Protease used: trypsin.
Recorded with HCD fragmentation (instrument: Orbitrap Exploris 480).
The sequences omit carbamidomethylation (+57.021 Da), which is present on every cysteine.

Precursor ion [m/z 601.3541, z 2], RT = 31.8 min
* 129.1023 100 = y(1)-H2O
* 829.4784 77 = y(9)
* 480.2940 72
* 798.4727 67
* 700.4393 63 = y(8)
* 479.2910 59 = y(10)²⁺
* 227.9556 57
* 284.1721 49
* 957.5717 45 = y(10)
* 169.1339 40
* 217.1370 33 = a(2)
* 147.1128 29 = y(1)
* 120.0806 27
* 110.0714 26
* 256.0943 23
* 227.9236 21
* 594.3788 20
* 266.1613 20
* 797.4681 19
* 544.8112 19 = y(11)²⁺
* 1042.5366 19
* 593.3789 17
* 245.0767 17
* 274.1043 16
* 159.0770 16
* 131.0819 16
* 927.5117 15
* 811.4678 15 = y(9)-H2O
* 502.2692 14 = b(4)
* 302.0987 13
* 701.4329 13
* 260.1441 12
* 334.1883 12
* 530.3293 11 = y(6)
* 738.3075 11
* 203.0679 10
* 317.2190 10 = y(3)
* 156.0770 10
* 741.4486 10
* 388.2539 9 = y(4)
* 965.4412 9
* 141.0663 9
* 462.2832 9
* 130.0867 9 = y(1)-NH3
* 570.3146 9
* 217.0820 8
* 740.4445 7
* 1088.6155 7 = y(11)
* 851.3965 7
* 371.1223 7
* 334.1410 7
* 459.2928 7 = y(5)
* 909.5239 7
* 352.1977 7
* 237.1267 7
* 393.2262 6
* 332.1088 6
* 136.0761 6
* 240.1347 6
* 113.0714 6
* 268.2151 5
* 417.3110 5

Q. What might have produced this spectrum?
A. LMKEGLAAAGLK
Probability correct: 0.99

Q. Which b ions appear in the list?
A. b4.